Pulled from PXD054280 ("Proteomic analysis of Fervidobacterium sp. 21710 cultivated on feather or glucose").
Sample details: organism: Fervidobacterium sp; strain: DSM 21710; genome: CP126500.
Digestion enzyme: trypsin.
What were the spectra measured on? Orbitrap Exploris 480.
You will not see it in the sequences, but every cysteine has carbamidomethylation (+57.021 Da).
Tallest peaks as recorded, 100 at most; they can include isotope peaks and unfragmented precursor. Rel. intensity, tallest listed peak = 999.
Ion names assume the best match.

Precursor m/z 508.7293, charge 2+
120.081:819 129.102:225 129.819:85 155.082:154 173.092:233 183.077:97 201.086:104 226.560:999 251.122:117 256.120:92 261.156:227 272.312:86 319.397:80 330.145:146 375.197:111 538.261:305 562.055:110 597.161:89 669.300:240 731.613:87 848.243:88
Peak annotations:
y(2)	261.156
y(3)	375.197
y(4)	538.261
y(5)	669.300
b(2)	201.086
y(1)-18	129.102
b(2)-18	183.077
b(3)-18	330.145
a(2)	173.092
imm. F	120.081
Top candidate: EAFMYNNK, 99%
Elemental formula: C45H65N11O14S | Calculated monoisotopic mass: 1015.4433 Da | Precursor mass error: +0.7 ppm | Bonds covered: 5 of 7 | Observed mass: 1015.444 Da